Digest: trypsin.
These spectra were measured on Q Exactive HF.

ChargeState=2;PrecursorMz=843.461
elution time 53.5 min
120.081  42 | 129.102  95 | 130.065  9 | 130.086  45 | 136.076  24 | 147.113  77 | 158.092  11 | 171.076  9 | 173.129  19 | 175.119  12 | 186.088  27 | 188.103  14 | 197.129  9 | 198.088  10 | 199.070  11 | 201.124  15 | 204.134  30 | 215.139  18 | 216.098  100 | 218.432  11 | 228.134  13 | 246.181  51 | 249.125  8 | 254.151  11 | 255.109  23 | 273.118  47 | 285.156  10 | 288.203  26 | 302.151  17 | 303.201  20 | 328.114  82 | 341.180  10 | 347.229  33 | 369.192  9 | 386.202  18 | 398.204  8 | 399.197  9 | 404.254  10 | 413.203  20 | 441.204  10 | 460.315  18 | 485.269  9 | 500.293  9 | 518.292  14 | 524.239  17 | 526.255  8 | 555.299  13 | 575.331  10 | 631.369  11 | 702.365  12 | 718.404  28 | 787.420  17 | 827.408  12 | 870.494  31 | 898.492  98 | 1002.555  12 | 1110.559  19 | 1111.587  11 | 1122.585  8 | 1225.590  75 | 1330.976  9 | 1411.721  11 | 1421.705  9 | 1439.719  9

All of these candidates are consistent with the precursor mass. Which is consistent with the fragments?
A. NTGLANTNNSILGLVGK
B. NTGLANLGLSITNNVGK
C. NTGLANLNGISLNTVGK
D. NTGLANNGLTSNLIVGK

Best fit: C

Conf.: very strong
Annotation: 147.113 [y1], 204.134 [y2], 303.201 [y3], 404.254 [y4], 518.292 [y5], 631.369 [y6], 718.404 [y7], 1002.555 [y10], 216.098 [b2], 273.118 [b3], 386.202 [b4], 129.102 [y1-H2O], 130.086 [y1-NH3], 870.494 [y9-H2O], 198.088 [b2-H2O], 199.070 [b2-NH3], 255.109 [b3-H2O], 188.103 [a2], 285.156 [internal-LNG], 399.197 [internal-NLNG]